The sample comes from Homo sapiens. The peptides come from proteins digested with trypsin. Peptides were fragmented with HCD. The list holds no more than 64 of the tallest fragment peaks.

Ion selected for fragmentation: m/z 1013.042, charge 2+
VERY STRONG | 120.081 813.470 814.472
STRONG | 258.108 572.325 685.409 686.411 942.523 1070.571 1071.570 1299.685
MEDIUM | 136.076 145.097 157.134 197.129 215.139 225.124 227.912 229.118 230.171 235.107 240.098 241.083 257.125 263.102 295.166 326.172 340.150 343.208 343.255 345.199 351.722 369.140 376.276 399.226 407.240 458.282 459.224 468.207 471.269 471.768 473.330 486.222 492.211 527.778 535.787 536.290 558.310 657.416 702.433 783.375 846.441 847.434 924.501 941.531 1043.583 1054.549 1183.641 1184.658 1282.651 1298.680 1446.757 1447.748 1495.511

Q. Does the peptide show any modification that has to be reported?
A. Yes; a TMT 6/10/11-plex tag on the N-terminus.

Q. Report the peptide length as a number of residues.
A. The peptide has 15 residues.

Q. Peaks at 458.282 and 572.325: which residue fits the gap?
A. The step is 114.043; asparagine (N) has residue mass 114.043 and matches it.

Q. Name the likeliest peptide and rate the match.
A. [TMT6plex]-LDNLQQEIDFLTALY (prob. 0.99)

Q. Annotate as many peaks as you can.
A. 120.081 = F immonium, 136.076 = Y immonium, 230.171 = intact tag, 295.166 = y(2), 343.255 = b(1), 458.282 = b(2), 486.222 = internal-QEID, 572.325 = b(3), 657.416 = a(4), 685.409 = b(4), 813.470 = b(5), 924.501 = b(6)-NH3, 941.531 = b(6), 1070.571 = b(7), 1298.680 = b(9)